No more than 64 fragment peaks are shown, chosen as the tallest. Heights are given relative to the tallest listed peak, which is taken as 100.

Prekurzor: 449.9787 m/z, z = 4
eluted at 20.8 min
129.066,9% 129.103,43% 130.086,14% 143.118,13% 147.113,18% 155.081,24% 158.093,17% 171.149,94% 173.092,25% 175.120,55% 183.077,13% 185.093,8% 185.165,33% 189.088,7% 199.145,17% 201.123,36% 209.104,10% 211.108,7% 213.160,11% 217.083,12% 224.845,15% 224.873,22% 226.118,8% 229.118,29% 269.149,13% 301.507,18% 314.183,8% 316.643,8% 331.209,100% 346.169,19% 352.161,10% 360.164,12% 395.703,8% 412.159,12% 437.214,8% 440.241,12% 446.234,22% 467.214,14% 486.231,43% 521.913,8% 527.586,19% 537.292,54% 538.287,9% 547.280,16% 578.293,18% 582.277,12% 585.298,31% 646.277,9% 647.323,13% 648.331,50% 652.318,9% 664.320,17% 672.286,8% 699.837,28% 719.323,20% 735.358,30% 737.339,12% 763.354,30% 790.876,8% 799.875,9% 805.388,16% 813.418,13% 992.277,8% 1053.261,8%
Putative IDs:
1) VVEAAGDRHVDTTDGVR [99%]
Formula: C73H121N25O28
Theoretical neutral mass: 1795.8813 Da
Precursor mass error: +2.4 ppm
Organism: Streptomyces peucetius
Precursor neutral mass: 1795.886 Da
Assigned peaks:
* 331.21 = y3
* 171.15 = a2
* 175.12 = y1
* 648.33 = y6
* 763.35 = y7
* 735.36 = y14^2+
* 699.84 = y13^2+
* 446.23 = y4
* 578.29 = y10^2+
* 158.09 = y1-NH3
* 664.32 = y12^2+
* 199.15 = b2
* 547.28 = y5
* 352.16 = internal-HVD
* 799.88 = y15^2+
* 790.88 = y15-H2O^2+
* 314.18 = y3-NH3

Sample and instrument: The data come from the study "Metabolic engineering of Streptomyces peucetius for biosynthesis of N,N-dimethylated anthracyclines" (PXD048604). Sample organism: Streptomyces peucetius subsp. caesius. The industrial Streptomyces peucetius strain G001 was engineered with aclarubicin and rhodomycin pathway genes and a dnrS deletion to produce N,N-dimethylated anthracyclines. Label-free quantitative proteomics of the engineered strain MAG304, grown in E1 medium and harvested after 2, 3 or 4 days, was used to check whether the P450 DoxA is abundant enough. Proteolysis was carried out with trypsin. Fragment spectra were generated by HCD and measured on Q Exactive HF.